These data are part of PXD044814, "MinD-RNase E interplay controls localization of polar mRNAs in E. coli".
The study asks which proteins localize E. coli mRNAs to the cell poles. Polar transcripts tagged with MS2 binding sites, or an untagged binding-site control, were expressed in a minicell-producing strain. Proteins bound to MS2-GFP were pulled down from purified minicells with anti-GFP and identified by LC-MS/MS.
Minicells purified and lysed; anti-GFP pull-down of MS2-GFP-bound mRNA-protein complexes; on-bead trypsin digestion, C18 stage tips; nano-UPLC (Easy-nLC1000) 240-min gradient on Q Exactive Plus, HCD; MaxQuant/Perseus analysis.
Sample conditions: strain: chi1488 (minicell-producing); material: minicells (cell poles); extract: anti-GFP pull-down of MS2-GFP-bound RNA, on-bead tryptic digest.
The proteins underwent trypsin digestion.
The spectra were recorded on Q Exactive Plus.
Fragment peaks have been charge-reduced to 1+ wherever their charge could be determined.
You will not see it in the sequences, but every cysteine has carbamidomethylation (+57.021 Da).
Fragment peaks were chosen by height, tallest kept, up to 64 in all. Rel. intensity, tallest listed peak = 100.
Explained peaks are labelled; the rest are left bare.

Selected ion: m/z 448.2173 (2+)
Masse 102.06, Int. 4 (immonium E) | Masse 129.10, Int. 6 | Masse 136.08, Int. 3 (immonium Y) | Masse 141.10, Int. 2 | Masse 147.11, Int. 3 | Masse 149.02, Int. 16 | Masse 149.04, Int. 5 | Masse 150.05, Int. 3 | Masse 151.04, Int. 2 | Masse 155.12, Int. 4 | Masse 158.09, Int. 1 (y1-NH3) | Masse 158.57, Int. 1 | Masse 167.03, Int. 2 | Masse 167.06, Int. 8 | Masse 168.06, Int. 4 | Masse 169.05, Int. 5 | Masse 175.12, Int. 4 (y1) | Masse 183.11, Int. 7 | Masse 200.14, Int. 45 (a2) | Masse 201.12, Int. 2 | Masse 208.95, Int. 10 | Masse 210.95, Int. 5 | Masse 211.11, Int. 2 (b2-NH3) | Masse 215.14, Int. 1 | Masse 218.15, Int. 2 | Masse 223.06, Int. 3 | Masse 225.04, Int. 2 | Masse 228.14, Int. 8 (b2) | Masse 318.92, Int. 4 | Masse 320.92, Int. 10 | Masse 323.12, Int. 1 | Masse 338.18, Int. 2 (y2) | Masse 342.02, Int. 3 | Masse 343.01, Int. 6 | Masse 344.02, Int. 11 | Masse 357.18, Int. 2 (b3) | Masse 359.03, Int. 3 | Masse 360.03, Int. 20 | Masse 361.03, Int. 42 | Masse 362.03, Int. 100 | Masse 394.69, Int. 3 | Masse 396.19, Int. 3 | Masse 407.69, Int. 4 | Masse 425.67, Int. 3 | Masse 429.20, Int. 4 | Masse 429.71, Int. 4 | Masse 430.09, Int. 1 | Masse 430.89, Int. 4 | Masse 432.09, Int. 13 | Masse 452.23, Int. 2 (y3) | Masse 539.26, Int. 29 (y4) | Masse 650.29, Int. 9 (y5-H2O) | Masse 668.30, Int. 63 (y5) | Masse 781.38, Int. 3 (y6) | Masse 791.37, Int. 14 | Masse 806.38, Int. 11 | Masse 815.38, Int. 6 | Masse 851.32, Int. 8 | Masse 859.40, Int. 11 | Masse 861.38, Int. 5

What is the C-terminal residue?
Arginine, symbol R.

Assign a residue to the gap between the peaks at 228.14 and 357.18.
The separation is 129.04, consistent with glutamate (E) at residue mass 129.04.

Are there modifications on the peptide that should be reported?
None to report.

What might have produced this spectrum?
1. NLESNYR - 99%

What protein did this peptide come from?
Chemotaxis protein CheA (cheA, P07363), residues 609 to 615.

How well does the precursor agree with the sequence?
The theoretical m/z is 448.2170, which gives an error of +0.6 ppm.

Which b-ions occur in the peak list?
b2 and b3.

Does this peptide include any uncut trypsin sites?
Missed cleavages: none.